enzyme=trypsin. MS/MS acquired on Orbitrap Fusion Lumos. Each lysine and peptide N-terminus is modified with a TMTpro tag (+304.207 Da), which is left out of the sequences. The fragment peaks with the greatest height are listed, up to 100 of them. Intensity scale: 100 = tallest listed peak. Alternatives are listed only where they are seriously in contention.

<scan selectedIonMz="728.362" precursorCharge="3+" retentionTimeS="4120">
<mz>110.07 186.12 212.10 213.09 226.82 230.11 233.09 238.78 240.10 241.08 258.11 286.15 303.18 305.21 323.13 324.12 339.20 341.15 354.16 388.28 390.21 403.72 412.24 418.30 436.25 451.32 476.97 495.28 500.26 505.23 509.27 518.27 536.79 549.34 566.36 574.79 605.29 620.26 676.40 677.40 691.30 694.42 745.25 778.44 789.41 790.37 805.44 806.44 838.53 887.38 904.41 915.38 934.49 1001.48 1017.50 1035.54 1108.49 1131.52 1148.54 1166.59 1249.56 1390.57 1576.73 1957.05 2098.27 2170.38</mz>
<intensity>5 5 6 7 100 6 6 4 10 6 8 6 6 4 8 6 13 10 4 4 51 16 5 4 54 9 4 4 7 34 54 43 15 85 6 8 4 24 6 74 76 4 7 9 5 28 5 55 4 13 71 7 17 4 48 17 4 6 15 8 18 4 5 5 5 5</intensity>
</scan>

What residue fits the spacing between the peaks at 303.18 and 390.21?
For a gap of 87.03, the match is serine (S), with residue mass 87.03.

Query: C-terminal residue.
Arginine, symbol R.

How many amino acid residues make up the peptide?
It contains 17 residues.

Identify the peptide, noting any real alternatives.
* MIQEQTMLNVADN[Deamidated]SGAR (confidence 0.99)

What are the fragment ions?
212.10 = internal QT-H2O | 230.11 = internal QT | 233.09 = internal TM | 240.10 = internal QE-H2O | 258.11 = internal QE | 286.15 = y3-NH3 | 303.18 = y3 | 305.21 = whole tag | 390.21 = y4 | 436.25 = b1 | 505.23 = y5 | 549.34 = b2 | 620.26 = y6 | 677.40 = b3 | 691.30 = y7 | 778.44 = a4 | 789.41 = b4-NH3 | 790.37 = y8 | 806.44 = b4 | 887.38 = y9-NH3 | 904.41 = y9 | 934.49 = b5 | 1017.50 = y10 | 1035.54 = b6 | 1148.54 = y11 | 1166.59 = b7

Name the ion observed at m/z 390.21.
Peak m/z 390.21 -> y4: the last 4 residues (SGAR), charge 1+.